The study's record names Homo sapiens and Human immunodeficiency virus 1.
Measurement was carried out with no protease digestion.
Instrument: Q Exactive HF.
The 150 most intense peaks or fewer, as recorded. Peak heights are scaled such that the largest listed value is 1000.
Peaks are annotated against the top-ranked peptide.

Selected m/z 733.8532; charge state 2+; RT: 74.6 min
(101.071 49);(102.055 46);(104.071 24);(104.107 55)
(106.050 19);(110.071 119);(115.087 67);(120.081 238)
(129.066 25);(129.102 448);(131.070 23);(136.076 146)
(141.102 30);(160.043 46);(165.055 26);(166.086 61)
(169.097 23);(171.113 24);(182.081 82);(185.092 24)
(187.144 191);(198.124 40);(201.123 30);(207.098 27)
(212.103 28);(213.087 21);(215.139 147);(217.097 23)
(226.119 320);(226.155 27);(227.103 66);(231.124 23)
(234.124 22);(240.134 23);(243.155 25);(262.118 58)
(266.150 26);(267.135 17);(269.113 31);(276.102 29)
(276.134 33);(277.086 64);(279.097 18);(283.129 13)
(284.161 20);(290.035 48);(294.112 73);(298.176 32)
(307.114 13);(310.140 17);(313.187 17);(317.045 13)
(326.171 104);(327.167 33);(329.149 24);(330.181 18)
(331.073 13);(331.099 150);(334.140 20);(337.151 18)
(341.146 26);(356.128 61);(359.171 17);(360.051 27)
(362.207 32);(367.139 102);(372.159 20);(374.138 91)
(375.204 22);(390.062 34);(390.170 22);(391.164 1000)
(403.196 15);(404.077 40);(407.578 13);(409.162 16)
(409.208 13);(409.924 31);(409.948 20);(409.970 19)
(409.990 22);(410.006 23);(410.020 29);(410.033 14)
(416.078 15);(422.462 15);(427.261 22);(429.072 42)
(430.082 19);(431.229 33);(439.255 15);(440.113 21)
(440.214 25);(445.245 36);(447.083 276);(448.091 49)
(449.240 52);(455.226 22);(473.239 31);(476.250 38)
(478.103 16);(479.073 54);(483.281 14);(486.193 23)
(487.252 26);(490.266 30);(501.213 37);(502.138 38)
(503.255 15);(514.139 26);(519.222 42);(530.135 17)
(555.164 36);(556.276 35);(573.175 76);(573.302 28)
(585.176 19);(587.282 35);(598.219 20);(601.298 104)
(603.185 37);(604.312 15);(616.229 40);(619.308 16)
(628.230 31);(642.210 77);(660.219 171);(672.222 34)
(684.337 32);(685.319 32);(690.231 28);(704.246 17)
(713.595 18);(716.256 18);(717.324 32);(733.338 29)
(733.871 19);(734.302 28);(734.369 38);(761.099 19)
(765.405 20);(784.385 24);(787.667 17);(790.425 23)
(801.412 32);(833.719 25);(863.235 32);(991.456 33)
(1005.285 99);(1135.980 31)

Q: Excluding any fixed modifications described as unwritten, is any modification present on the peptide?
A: Yes. On the peptide: oxidation on M12.

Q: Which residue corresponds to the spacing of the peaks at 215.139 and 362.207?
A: That is a gap of 147.068, so it matches phenylalanine (F) (residue mass 147.068).

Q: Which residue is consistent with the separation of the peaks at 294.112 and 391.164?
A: The distance between the peaks is 97.052, which fits the residue mass of proline (P), 97.053.

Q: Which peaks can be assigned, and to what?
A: y3 391.16; imm. F 120.08; a2 187.14; b2 215.14; internal-PEV 326.17; internal-PEVFQ 601.30; y3-NH3 374.14; y2 294.11; y2-NH3 277.09; imm. Q 101.07; imm. E 102.06; y4 519.22; b4 476.25; y4-H2O 501.21; b5-NH3 556.28; y8 991.46; y3-CH4SO 327.17; b6-H2O 684.34; b3 362.21; b6-NH3 685.32; b7 801.41; internal-PEVF 473.24; y2-H2O 276.10; b5 573.30; internal-NPE 341.15; internal-NPEV 440.21; b7-NH3 784.39; internal-IFN 375.20; y4-CH4SO 455.23; internal-FNP 359.17

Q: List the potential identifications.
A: TIFNPEVFQPQM[Oxidation], 99%

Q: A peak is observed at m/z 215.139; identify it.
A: That peak, m/z 215.139, is b2: the first 2 residues (TI), charge 1+.

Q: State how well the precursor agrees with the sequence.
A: Error +0.5 ppm vs. calculated m/z 733.8529.

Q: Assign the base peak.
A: The annotation at m/z 391.164 is y3, which stands for the last 3 residues (PQM), charge 1+.

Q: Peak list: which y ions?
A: y2, y3, y4 and y8.